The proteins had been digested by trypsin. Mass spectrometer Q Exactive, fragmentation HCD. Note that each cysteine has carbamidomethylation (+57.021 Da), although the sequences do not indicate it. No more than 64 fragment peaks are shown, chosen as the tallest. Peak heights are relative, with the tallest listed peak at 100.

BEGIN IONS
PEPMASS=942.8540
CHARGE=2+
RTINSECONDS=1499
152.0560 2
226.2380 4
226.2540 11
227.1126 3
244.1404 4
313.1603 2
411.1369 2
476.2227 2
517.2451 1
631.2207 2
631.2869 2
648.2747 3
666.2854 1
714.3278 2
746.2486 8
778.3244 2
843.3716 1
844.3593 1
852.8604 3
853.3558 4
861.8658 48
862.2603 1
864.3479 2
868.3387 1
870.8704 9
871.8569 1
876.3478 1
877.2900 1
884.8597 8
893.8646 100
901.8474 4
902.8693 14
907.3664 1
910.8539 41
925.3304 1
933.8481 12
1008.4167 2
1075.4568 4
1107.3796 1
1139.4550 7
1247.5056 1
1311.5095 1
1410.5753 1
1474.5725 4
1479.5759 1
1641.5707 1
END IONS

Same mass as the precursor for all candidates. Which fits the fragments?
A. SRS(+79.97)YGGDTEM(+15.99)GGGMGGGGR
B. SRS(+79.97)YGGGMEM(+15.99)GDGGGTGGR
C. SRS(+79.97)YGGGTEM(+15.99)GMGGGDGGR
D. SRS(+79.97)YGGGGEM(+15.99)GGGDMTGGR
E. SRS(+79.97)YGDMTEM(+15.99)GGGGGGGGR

E (SRS(+79.97)YGDMTEM(+15.99)GGGGGGGGR). Matched ions (b and y): 6 for A, 6 for B, 6 for C, 6 for D and 15 for E.

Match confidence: 0.99
Peak identities: b2-NH3 (227.1126) | b2 (244.1404) | b3-H3PO4 (313.1603) | b3 (411.1369) | b4-H3PO4 (476.2227) | y7 (517.2451) | b5 (631.2207) | y9 (631.2869) | b6-H3PO4 (648.2747) | y10-CH4SO (714.3278) | b6 (746.2486) | y10 (778.3244) | y11-CH4SO (843.3716) | b7 (877.2900) | p-H3PO4²⁺ (893.8646) | y11 (907.3664) | p-CH4SO²⁺ (910.8539) | p-H2O²⁺ (933.8481) | y12 (1008.4167) | y13-CH4SO (1075.4568) | b9 (1107.3796) | y13 (1139.4550) | y15-CH4SO (1247.5056) | y15 (1311.5095) | y16-CH4SO (1410.5753) | y16 (1474.5725) | y17 (1641.5707)